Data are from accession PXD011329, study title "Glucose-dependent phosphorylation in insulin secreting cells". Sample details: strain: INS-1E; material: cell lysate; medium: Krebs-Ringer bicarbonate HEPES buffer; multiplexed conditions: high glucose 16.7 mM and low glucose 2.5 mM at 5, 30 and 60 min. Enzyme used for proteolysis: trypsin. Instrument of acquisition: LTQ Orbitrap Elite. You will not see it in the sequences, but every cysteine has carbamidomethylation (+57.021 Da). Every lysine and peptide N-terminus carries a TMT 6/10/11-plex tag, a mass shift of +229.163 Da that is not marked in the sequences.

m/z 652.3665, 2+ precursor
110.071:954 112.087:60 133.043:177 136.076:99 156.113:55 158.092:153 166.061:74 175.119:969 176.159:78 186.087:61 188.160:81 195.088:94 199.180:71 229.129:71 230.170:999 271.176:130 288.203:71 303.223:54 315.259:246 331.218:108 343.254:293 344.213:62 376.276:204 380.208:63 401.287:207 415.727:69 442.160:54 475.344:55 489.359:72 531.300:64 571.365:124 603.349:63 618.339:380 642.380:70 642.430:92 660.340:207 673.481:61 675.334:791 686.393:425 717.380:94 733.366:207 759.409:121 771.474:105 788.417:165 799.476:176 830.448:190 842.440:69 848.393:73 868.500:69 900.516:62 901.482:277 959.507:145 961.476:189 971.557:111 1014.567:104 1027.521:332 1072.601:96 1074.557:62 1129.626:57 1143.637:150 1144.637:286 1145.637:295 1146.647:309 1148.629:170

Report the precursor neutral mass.
Applying (m/z − 1.00728) × 2 yields 1302.718 Da.

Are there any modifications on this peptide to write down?
Modifications to report: none.

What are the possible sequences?
ILDDICVAR, 0.99

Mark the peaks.
| m/z | ion |
|---|---|
| 112.087 | immonium R-17 |
| 133.043 | immonium C(cam) |
| 158.092 | y1-17 |
| 175.119 | y1 |
| 229.129 | y2-17 |
| 230.170 | cleaved tag |
| 315.259 | a1 |
| 343.254 | b1 |
| 571.365 | b3 |
| 618.339 | y5 |
| 686.393 | b4 |
| 733.366 | y6 |
| 799.476 | b5 |
| 848.393 | y7 |
| 959.507 | b6 |
| 961.476 | y8 |